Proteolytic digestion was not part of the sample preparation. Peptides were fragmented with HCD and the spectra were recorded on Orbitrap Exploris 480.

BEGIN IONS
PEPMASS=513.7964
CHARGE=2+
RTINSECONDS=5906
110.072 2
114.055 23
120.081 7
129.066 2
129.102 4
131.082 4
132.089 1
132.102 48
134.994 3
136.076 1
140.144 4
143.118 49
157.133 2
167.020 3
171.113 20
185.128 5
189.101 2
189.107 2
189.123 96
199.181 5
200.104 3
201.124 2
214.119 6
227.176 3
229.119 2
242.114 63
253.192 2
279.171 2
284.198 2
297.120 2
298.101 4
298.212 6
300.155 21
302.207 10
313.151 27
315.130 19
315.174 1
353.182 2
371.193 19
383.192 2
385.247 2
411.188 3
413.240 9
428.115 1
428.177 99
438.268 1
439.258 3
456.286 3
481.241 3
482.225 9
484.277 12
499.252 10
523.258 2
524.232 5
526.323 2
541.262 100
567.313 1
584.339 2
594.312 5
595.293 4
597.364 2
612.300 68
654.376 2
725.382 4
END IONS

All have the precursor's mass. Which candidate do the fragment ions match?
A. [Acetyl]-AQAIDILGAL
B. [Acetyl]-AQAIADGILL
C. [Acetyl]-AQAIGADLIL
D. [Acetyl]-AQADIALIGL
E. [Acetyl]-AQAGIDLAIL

Chosen: D ([Acetyl]-AQADIALIGL). Looking at matched b and y ions, we get 5 for A, 5 for B, 4 for C, 10 for D and 4 for E.

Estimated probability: 99%
Labelled peaks: b1 at 114.055; y1 at 132.102; internal IA-CO at 157.133; y2-H2O at 171.113; internal IA at 185.128; y2 at 189.123; internal LI-CO at 199.181; internal QA at 200.104; internal DI-CO at 201.124; a2 at 214.119; internal LI at 227.176; internal DI at 229.119; b2 at 242.114; y3-H2O at 284.198; internal IAL at 298.212; internal ADI at 300.155; y3 at 302.207; b3 at 313.151; internal QAD at 315.130; internal ADIA at 371.193; internal DIAL at 413.240; b4 at 428.177; b5-NH3 at 524.232; b5 at 541.262; b6 at 612.300; b7 at 725.382